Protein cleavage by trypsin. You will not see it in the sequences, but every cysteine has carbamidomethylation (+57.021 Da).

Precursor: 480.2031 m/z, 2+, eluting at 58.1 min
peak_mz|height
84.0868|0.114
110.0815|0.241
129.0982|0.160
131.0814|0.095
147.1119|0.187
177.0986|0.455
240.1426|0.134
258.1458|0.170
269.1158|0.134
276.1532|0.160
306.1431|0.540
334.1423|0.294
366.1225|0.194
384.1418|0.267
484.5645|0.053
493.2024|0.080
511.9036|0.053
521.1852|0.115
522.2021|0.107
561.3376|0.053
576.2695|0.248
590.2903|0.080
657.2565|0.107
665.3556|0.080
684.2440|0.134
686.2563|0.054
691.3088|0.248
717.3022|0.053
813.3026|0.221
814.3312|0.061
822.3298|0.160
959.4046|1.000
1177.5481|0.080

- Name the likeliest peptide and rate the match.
  HMDHYEK
Match confidence: firm

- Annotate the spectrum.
  147.1119 y1, 258.1458 y2-H2O, 276.1532 y2, 366.1225 b3-H2O, 521.1852 b4, 576.2695 y4, 684.2440 b5, 691.3088 y5, 813.3026 b6, 822.3298 y6

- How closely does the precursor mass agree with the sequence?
  The error is -5.3 ppm, given a calculated m/z of 480.2056.

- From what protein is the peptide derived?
  Neuraminyllactose-binding hemagglutinin (EGM89_06820, A0AB74KK95, Helicobacter pylori), residues 234 to 240; it is shared, with other genes numbering 2.

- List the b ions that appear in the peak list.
  b4, b5 and b6.

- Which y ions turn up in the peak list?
  y1, y2, y4, y5 and y6.